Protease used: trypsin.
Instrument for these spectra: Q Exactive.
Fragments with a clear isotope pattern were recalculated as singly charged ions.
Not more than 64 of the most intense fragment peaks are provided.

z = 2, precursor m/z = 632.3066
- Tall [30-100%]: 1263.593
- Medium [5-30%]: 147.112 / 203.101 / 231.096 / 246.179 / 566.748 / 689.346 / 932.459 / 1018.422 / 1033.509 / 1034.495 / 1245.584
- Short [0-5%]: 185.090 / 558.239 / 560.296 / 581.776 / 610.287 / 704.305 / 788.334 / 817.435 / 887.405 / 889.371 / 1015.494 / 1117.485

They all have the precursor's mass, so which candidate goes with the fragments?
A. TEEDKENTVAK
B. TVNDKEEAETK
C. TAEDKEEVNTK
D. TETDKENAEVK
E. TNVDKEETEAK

D
Counting the matched b and y ions gives 5 for A, 4 for B, 3 for C, 12 for D and 3 for E.

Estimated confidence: confident, 99%
Fragment ions: y1 at 147.112, a2 at 203.101, b2 at 231.096, y2 at 246.179, b5-NH3 at 558.239, y5 at 560.296, y10++ at 581.776, y6 at 689.346, b6 at 704.305, y7 at 817.435, b8 at 889.371, y8 at 932.459, y9-H2O at 1015.494, b9 at 1018.422, y9 at 1033.509, b10 at 1117.485, prec at 1263.593